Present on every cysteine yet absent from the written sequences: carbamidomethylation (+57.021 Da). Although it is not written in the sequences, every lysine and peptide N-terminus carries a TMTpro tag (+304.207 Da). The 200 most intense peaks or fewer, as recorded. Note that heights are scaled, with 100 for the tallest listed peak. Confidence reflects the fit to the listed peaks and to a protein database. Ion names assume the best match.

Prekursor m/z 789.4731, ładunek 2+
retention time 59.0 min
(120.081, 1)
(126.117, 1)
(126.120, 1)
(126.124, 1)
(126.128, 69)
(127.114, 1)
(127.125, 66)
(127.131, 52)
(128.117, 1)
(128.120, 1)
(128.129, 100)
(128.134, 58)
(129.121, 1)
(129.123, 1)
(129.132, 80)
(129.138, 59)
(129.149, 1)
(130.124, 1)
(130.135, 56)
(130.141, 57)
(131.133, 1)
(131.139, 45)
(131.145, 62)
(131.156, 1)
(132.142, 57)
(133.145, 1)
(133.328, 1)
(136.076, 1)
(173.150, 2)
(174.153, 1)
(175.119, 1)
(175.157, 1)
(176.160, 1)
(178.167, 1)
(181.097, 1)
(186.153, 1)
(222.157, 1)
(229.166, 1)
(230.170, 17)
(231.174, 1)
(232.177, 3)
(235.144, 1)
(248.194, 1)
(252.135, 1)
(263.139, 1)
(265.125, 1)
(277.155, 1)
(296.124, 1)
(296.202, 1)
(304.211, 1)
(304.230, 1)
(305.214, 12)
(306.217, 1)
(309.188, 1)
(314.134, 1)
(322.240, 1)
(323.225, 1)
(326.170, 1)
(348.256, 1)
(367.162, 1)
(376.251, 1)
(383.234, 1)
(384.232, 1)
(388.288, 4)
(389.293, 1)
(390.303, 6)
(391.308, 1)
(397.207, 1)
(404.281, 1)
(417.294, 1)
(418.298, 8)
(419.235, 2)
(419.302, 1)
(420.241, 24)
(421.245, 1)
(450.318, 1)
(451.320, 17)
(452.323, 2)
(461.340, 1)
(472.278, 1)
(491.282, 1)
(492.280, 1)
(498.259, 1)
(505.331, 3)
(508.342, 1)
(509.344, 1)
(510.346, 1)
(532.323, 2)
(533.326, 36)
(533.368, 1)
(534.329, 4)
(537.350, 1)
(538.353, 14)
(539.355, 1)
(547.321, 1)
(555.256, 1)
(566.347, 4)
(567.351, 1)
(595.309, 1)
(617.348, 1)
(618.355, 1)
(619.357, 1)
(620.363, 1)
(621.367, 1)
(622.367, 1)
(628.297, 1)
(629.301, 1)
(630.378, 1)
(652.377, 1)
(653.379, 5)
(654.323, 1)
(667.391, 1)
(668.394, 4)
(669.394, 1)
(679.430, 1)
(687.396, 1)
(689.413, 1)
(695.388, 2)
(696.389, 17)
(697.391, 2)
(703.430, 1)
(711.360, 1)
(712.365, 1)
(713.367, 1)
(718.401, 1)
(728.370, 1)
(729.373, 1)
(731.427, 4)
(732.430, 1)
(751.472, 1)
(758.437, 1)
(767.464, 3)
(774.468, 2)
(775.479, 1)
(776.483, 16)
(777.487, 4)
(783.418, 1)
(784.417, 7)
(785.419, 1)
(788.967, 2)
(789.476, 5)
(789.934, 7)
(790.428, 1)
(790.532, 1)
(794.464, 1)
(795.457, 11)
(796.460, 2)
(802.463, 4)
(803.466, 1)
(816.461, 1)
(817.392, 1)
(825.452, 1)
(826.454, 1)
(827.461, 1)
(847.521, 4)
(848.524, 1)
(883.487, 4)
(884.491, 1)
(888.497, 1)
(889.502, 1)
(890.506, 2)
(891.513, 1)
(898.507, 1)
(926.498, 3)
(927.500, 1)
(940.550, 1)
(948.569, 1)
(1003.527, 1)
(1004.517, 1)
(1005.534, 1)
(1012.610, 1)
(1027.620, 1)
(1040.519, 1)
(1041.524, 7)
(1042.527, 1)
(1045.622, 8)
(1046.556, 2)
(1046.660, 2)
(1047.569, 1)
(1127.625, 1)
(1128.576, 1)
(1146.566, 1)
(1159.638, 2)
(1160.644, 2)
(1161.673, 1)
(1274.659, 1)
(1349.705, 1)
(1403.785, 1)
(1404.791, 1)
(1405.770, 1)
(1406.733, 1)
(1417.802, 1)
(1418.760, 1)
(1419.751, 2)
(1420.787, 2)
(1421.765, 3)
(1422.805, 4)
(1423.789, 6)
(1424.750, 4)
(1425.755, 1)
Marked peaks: y1+ (451.320), y2+ (566.347), y3+ (679.430), y4+ (776.483), y5+ (847.521), y6+ (948.569), y7+ (1045.622), b1+ (418.298), b2+ (533.326), b3+ (630.378), b4+ (731.427), b5+ (802.463), b8+ (1127.625), y7-H2O+ (1027.620), a1+ (390.303), a2+ (505.331), a4+ (703.430), a5+ (774.468), precursor++ (789.476), internal-DPT-H2O (296.124), internal-DPT (314.134), internal-PLD (326.170), internal-APLD (397.207), internal-PTAPLD (595.309), cleaved tag (305.214), reporter ion (126.117), reporter ion (126.120), reporter ion (126.124), reporter ion (126.128), reporter ion (127.125), reporter ion (127.131), reporter ion (128.129), reporter ion (128.134), reporter ion (129.132), reporter ion (129.138), reporter ion (130.135), reporter ion (130.141), reporter ion (131.133), reporter ion (131.139), reporter ion (131.145), reporter ion (132.142), reporter ion (133.145), cleaved tag isotope (306.217), a1+ isotope (391.308), b1+ isotope (419.302), y1+ isotope (452.323), b2+ isotope (534.329), y2+ isotope (567.351), b4+ isotope (732.430), y4+ isotope (777.487), b5+ isotope (803.466), y5+ isotope (848.524)
Proposed peptide: IDPTAPLDK (0.99)
Modifications: only the fixed ones
Molecular formula: C59[13C]14H122N12[15N]4O21
Theoretical neutral mass: 1576.9322 Da
Error: -0.3 ppm
Measured neutral mass: 1576.932 Da
Order taken from the database: none
Probable second peptide in the scan: DIYVMDSK, 2+, precursor 789.94. Ions: y2+ (538.353), y3+ (653.379), b3+ (696.389), y4+ (784.417), b4+ (795.457), y5+ (883.487), b5+ (926.498), b6+ (1041.524), y6+ (1046.556), y7+ (1159.638)

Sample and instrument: organism=Arabidopsis thaliana. The study asks how autophagy contributes to acquired thermotolerance in Arabidopsis lacking the HSP70 co-chaperone FES1a. atg7 and atg7 fes1a seedlings were heat-acclimated, exposed to lethal heat stress and allowed to recover for 24 h, with unstressed seedlings as controls, in three biological replicates. Proteomes were compared by TMT quantitative proteomics. Sample conditions: material: seedlings; medium: MS solid medium. The sample was digested using trypsin. Spectra from Q Exactive HF, fragmentation method HCD.